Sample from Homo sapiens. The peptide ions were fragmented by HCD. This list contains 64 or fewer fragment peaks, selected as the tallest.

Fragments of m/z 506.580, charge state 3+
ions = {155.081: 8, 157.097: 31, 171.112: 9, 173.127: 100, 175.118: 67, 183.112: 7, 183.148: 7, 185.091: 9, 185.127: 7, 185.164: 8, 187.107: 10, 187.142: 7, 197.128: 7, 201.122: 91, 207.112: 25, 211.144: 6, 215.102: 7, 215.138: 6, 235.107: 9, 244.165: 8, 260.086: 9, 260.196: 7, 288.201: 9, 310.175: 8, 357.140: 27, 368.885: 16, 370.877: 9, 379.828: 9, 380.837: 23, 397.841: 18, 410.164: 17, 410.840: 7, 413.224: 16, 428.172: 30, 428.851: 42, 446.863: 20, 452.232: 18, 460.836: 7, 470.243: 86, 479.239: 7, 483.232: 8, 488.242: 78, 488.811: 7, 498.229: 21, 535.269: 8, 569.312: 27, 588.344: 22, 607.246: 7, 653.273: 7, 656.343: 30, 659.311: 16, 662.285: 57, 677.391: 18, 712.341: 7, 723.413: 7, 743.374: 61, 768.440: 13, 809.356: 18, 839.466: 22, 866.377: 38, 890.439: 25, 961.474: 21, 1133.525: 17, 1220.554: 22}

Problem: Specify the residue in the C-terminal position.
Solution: Arginine [R].

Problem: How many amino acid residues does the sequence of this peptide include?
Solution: The peptide has 15 residues.

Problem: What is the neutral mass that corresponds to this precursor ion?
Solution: The calculation (m/z − 1.00728) × 3 returns 1516.718 Da.

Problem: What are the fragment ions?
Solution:
175.118  y1 +R
413.224  y3 +TH
470.243  y4 +G
569.312  y5 +V
656.343  y6 +S
743.374  y7 +S
890.439  y8 +F
961.474  y9 +A
1133.525  y11 +GD
1220.554  y12 +S
659.311  y13^2+ +P
201.122  b2 +SL
452.232  y4-18
183.112  b2-18
173.127  a2
157.097  VG internal
183.148  LP-28 internal
185.091  PS internal
187.107  SV internal
207.112  FS-28 internal
211.144  LP internal
235.107  FS internal
260.086  SGD internal
357.140  PSGD internal
428.172  PSGDA internal

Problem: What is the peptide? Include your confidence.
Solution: SLPSGDAFSSVGTHR
Probability: 0.90

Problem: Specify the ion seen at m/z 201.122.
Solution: m/z 201.122 is b2: the first 2 residues (SL), charge 1+.

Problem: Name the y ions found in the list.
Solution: y1, y3, y4, y5, y6, y7, y8, y9, y11, y12 and y13.

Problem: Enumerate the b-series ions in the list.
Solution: b2.